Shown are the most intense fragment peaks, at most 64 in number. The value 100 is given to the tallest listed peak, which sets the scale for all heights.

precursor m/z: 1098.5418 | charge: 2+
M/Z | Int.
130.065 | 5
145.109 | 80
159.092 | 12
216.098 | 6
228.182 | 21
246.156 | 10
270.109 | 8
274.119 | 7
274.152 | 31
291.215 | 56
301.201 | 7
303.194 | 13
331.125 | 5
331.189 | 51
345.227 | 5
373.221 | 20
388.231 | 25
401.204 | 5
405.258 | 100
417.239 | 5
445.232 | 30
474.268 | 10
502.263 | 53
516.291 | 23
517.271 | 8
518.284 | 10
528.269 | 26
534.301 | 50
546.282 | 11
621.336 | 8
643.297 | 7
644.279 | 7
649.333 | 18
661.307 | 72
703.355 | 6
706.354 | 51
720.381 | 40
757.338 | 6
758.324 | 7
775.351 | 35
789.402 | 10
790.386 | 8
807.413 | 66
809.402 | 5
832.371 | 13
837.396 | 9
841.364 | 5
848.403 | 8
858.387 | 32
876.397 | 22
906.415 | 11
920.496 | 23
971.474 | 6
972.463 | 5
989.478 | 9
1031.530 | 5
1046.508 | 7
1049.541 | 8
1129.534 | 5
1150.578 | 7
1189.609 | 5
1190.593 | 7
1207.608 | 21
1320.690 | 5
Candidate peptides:
- [iTRAQ4plex]-WNTDNTLGTEISWENK[iTRAQ4plex]: 99%
Molecular formula: C91[13C]6H146N24[15N]2O32
Mass error: -2.2 ppm
Explained intensity: 77%
Precursor neutral mass: 2195.069 Da
Stretches of unproven order: none
Fragment ions:
405.258: y(2)
145.109: whole tag
661.307: b(4)
807.413: y(5)
291.215: y(1)
331.189: b(1)
534.301: y(3)
720.381: y(4)
775.351: b(5)
858.387: b(6)-H2O
445.232: b(2)
528.269: b(3)-H2O
388.231: y(2)-NH3
920.496: y(6)
516.291: y(3)-H2O
876.397: b(6)
1207.608: y(9)
303.194: a(1)
159.092: W immonium
546.282: b(3)
789.402: y(5)-H2O
518.284: a(3)
989.478: b(7)
790.386: y(5)-NH3
1049.541: y(7)
517.271: y(3)-NH3
848.403: a(6)
1046.508: b(8)
1190.593: y(9)-NH3
644.279: b(4)-NH3
274.119: int SW
758.324: b(5)-NH3
643.297: b(4)-H2O
1150.578: y(8)
703.355: y(4)-NH3
971.474: b(7)-H2O
757.338: b(5)-H2O
216.098: int NT
1320.690: y(10)
1189.609: y(9)-H2O
1129.534: b(9)-H2O
972.463: b(7)-NH3
331.125: int NTD
417.239: a(2)
401.204: int LGTE
1031.530: y(7)-H2O

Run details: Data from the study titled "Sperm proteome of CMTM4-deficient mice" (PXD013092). The sample analysed here came from Mus musculus. The sample: material: sperm; itraq mix: Cmtm4 knockout and wild type. For digestion, trypsin was used. The mass spectrometer was Q Exactive.